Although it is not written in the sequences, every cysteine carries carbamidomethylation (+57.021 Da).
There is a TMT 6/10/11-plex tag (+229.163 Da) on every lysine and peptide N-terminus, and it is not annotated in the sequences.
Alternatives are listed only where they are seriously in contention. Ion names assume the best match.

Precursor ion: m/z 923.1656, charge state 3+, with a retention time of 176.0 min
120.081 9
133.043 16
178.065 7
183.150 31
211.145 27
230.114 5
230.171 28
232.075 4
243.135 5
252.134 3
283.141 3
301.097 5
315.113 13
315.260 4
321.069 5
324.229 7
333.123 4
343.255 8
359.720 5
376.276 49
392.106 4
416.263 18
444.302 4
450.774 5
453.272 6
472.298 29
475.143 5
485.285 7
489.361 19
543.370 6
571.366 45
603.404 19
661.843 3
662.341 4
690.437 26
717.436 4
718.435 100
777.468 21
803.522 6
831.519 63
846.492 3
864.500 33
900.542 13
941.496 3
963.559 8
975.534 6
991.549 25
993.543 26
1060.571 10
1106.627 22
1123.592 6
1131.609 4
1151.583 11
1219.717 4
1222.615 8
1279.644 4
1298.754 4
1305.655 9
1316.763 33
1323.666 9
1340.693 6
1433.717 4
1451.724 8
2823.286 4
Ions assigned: 120.081 imm(F); 133.043 imm(C(cam)); 183.150 internal PI-CO; 211.145 internal PI; 230.114 internal TQ; 230.171 whole tag; 232.075 internal CA; 243.135 internal IE; 315.113 internal CAT-H2O; 315.260 a1; 321.069 internal CC; 324.229 internal PII; 333.123 internal CAT; 343.255 b1; 376.276 y1; 392.106 internal CCA; 444.302 a2; 453.272 internal PIIE; 472.298 b2; 489.361 y2; 543.370 a3; 571.366 b3; 603.404 y3; 690.437 y4; 718.435 b4; 777.468 y5; 803.522 a5; 831.519 b5; 846.492 y6-H2O; 864.500 y6; 963.559 a6; 975.534 y7-H2O; 991.549 b6; 993.543 y7; 1106.627 y8; 1123.592 a7; 1151.583 b7; 1219.717 y9; 1222.615 b8; 1298.754 y10-H2O; 1305.655 b9-H2O; 1316.763 y10; 1323.666 b9; 1433.717 b10-H2O; 1451.724 b10
Interpretation: LEVFLCCATQPIIESSSNIK
Certainty: firm
Not ruled out: -
Elemental formula: C116[13C]8H205N27[15N]2O37S2
Precursor mass error: +1.7 ppm
Matched intensity: 87%
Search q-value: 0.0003
Protein match: Protein XRP2 (RP2, O75695)
Precursor neutral mass: 2766.475 Da

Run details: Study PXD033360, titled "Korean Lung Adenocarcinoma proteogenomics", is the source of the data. organism=Homo sapiens. Conditions of this sample: material: lung tissue; clinical group: never-smoker lung adenocarcinoma without EGFR or ALK alteration; extract: tryptic peptides, high-pH reversed-phase fraction, global proteome; fraction: 22. The proteins underwent trypsin digestion. Note that the data were acquired on Q Exactive with HCD fragmentation.